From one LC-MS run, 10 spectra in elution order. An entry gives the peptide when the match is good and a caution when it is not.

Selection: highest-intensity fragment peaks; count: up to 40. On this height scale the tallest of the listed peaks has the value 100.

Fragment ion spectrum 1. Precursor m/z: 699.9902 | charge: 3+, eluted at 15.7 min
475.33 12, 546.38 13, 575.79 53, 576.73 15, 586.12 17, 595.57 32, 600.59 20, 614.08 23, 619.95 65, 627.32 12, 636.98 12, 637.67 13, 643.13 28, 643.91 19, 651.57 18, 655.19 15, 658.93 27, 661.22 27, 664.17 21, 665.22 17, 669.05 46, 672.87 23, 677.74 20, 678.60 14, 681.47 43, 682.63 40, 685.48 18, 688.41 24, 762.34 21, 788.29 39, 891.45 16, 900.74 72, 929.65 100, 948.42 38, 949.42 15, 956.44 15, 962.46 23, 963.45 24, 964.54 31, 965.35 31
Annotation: none
Interpretation: none found

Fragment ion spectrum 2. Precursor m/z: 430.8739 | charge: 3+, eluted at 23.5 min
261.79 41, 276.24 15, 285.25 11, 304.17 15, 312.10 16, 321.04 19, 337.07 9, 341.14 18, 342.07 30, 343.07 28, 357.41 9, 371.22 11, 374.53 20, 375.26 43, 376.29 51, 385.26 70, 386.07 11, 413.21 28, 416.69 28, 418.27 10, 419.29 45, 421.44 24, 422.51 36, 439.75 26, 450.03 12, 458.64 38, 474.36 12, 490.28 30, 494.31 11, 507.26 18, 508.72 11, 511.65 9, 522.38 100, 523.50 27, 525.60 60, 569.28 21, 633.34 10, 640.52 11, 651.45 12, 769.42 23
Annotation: 304.17 y2 +ER, 375.26 y3 +A, 522.38 y4 +F, 261.79 y4^2, 651.45 y5 +E, 439.75 y7^2 +RA, 490.28 y8^2 +T, 312.10 b3 +(pyro)-EAE, 413.21 b4 +T, 569.28 b5 +R, 285.25 b5^2, 321.04 b6^2 +A, 769.42 b7 +E, 385.26 b7^2, 458.64 b8^2 +F, 494.31 b9^2 +A, 276.24 b5-18^2, 376.29 b7-18^2, 523.50 y4 13C
Interpretation: (pyro)-EAETRAEFAER 0.70; else something unlisted 0.30

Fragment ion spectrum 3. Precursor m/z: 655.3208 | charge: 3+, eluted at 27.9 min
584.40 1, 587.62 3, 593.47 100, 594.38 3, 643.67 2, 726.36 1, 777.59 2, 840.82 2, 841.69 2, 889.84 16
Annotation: 889.84 y19^2, 593.47 y19^3
Interpretation: GEPGATGVQGPP(ox)GPAGEEGKR 0.35; else something unlisted 0.65

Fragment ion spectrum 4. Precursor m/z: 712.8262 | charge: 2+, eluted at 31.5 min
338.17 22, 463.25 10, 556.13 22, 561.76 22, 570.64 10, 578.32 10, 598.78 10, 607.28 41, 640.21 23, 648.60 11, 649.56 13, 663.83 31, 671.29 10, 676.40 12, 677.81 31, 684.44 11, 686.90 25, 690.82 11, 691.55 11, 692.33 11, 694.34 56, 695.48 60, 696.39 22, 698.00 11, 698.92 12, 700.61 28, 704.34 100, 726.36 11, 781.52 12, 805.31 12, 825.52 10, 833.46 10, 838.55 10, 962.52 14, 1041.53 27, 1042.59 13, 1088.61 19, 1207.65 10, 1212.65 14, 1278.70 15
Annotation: 463.25 y4, 1041.53 y9, 578.32 y10^2 +N, 1212.65 y11 +G, 833.46 b8, 962.52 b9 +E, 1207.65 b11 +MN, 1278.70 b12 +A, 726.36 y6-17, 1042.59 y9 13C
Interpretation: VLGNPSNEEMNAK with a sodium ion in place of a proton (+21.982 Da); the site is not settled 0.90

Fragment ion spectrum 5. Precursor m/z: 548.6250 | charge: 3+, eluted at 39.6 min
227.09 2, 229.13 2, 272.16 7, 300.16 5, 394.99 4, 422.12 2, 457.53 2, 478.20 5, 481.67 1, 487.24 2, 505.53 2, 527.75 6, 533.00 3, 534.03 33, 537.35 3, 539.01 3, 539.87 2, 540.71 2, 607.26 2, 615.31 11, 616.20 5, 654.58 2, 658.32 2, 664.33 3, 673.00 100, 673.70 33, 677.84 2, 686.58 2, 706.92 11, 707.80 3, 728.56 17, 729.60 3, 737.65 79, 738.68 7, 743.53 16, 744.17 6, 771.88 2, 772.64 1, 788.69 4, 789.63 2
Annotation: 788.69 y7, 394.99 y7^2, 487.24 y9^2 +AL, 615.31 y11^2 +EQ, 673.00 y12^2 +D, 737.65 y13^2 +E, 300.16 b2 +(cam)-IE, 743.53 b6, 728.56 y13-18^2, 789.63 y7 13C
Interpretation: (cam)-IEDEQALGSQLQKK 0.30; else IE(cam)DEQALGSQLQKK 0.05; else something unlisted 0.65

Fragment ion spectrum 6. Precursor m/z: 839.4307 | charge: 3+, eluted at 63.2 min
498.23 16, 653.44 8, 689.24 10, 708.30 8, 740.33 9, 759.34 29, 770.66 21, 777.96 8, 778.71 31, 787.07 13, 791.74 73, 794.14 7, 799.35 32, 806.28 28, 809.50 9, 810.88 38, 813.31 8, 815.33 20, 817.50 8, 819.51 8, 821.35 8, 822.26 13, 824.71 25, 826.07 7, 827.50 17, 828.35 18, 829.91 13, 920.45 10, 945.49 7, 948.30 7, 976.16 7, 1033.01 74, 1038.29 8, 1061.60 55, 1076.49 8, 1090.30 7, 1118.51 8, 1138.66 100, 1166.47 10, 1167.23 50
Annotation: 498.23 y4, 740.33 y6 +EI, 770.66 y14^2, 806.28 y15^2 +A, 1033.01 y19^2, 791.74 y22^3 +PPN, 824.71 b16^2, 1061.60 y9-17, 1118.51 y10-17, 759.34 y21^3 or b15-18^2
Interpretation: (cam)-SPPNPENIAPGYSGPLKEIPPER 0.20; else SPPNPENIAPGYSGPLK(cam)EIPPER 0.10; else something unlisted 0.70

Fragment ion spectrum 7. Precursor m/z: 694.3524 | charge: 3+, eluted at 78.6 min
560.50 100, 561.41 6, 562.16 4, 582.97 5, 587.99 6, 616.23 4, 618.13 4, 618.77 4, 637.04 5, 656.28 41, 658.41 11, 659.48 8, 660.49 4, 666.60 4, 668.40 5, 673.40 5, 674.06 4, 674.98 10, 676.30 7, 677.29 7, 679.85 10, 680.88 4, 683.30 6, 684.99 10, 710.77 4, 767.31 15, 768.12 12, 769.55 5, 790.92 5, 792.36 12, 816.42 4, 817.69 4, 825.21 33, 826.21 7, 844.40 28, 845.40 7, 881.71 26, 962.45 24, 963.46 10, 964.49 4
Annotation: 560.50 y10^2, 674.98 y12^2 +ND, 767.31 y13^2 +K(cam), 825.21 y14^2 +D, 881.71 y15^2 +I, 656.28 y17^3 +GF, 962.45 b8, 963.46 b8 13C
Interpretation: DGFIDK(cam)NDLRDTFAALGR 0.30; else DGFIDKND(cam)LRDTFAALGR 0.05; else something unlisted 0.65

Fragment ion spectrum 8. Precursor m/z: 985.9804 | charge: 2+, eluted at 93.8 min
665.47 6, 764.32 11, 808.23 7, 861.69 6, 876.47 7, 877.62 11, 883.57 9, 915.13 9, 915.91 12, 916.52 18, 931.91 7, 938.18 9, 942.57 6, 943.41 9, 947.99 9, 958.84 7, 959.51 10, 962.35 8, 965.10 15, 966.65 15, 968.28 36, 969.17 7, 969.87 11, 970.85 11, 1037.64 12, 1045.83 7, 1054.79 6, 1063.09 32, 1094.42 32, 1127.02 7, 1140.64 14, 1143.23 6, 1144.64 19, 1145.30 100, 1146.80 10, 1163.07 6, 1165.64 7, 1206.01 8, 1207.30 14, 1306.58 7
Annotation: 966.65 y8, 1037.64 y9 +A, 1094.42 y10 +G, 915.13 y16^2, 764.32 b7, 877.62 b8 +L, 916.52 b9-18
Interpretation: AAFDIFVLGAED(cam)GC(cam)ISTK 0.20; else AAFDIFVLGAE(cam)DGC(cam)ISTK 0.15; else something unlisted 0.65

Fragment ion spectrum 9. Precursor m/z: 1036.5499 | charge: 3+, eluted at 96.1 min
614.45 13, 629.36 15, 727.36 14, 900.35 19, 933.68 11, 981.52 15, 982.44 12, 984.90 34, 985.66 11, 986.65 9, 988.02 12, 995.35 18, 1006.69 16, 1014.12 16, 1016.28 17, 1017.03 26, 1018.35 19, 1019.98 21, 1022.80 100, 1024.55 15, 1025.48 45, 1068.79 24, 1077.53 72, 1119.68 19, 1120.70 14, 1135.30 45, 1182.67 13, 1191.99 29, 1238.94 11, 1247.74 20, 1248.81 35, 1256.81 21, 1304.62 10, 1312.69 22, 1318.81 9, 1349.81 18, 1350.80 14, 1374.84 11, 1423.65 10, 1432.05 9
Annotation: 1119.68 y10, 1256.81 y11 +H, 933.68 y16^2, 1077.53 y19^2 +ASE, 1247.74 y22^2 +LLD, 1312.69 y23^2 +E, 984.90 y26^3 +AEQ, 614.45 b5, 727.36 b6 +L, 995.35 b17^2, 988.02 b26^3, 1120.70 y10 13C
Interpretation: (cam)-VAEQELLDASERVQLLHTQNTSLINTK 0.30; else VAE(cam)QELLDASERVQLLHTQNTSLINTK 0.05; else something unlisted 0.65

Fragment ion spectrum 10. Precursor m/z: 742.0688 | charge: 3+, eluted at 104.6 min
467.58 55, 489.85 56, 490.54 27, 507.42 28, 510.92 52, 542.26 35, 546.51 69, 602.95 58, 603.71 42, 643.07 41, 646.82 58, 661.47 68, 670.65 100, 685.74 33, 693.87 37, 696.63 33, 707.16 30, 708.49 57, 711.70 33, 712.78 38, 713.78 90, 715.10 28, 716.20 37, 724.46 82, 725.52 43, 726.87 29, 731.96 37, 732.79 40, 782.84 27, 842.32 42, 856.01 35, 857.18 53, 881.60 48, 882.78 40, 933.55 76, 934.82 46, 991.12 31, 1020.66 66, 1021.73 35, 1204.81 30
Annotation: 542.26 y5, 933.55 y8 +PFF, 1020.66 y9 +S, 881.60 b8, 546.51 b10^2 +PL, 1204.81 b11 +L, 602.95 b11^2, 646.82 b12^2 +S, 842.32 b15^2 +PFF, 1021.73 y9 13C
Interpretation: (cam)-APPPIAYNPLLSPFFPQAAR 0.30; else something unlisted 0.70

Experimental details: Sample organism: Mus musculus. Recorded for this sample: strain: C57BL/6J; material: soleus muscle; treatment: hypergravity. The digesting enzyme was trypsin. Which instrument? LTQ Orbitrap Elite. The fragment scans are low resolution (about ±0.5 m/z).